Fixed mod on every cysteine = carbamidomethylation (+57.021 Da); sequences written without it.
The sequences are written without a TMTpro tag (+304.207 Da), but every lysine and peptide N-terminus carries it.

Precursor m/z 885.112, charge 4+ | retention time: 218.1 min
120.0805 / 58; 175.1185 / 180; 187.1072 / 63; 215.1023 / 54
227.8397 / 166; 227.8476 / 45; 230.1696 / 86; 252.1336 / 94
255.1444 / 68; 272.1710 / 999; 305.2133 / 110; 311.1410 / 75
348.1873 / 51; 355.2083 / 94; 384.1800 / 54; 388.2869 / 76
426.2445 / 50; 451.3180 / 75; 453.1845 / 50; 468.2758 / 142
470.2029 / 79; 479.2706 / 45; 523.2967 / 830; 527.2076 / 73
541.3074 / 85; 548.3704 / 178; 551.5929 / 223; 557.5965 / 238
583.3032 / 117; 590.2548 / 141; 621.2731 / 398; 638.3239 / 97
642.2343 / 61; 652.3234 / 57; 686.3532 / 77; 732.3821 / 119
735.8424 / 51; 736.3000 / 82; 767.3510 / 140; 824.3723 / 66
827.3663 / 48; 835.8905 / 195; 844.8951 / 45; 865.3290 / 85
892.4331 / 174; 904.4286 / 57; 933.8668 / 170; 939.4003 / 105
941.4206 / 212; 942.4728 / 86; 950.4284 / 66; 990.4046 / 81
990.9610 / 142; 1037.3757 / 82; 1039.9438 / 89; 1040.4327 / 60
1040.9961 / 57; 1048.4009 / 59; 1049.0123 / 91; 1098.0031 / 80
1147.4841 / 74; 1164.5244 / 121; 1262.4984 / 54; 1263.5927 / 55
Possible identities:
1) YDS(+79.97)DGDKS(+79.97)DDLVVDVS(+79.97)NEDPAT(+79.97)PR - 98%
PTMs: phosphorylation on S3, phosphorylation on S8, phosphorylation on S16 and phosphorylation on T22
Explained intensity: 63%
Backbone bonds with an ion: 12 of 23
Precursor neutral mass: 3536.419 Da
Order taken from the database: S3-D4, G5-D6, K7-D10, V13-E18, P20-A21
Matched peaks: 175.12 y1 | 272.17 y2 | 453.18 y3 | 621.27 y5 | 311.14 y5²⁺ | 736.30 y6 | 468.28 b1 | 583.30 b2 | 865.33 b4 | 1037.38 b6 | 933.87 b10²⁺ | 990.40 b11²⁺ | 1039.94 b12²⁺ | 255.14 y2-NH3 | 355.21 y3-H3PO4 | 426.24 y4-H3PO4 | 523.30 y5-H3PO4 | 638.32 y6-H3PO4 | 1048.40 y9-H3PO4 | 1147.48 y10-H3PO4 | 1262.50 y11-H3PO4 | 652.32 b3-H3PO4 | 767.35 b4-H3PO4 | 824.37 b5-H3PO4 | 939.40 b6-H3PO4 | 686.35 b7-H3PO4²⁺ | 827.37 b9-H3PO4²⁺ | 941.42 b11-H3PO4²⁺ | 990.96 b12-H3PO4²⁺ | 1098.00 b14-H3PO4²⁺ | 187.11 internal VD-CO | 215.10 internal VD | 305.21 intact tag

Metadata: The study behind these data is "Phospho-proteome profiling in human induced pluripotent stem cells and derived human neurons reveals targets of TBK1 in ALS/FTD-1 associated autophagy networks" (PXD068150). The sample under study is from Homo sapiens. Sample details: method: TMTpro 18-plex, Orbitrap HCD MS2. Cleavage enzyme: trypsin. How were the ions fragmented? By HCD.